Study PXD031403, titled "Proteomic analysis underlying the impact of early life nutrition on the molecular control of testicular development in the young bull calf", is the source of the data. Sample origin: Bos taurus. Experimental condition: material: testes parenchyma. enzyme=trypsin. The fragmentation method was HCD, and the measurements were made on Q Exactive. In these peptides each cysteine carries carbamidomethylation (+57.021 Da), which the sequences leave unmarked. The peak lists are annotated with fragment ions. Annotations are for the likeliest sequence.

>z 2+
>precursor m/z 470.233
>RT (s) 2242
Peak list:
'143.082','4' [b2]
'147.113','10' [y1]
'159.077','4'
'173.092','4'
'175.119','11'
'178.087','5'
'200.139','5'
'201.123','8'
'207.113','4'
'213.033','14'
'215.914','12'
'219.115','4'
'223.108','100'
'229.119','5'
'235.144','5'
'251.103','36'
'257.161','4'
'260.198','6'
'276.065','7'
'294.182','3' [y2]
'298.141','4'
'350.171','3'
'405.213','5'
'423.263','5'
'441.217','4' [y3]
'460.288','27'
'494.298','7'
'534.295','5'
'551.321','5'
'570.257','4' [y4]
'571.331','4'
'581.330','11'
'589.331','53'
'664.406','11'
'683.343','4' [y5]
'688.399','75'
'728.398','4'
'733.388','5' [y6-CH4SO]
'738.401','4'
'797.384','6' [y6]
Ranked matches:
1. AANLEM[Oxidation]FK: 0.90
2. DCIQYIK: 0.05
The fragments do not clearly separate these candidates.
Elemental formula: C41H66N10O13S; Explained intensity: 8%; Bond coverage: 6 of 7; Protein: GATA zinc finger domain containing 2B (GATAD2B, E1BDU9); Precursor neutral mass: 938.451 Da; Residues the ladder does not order: none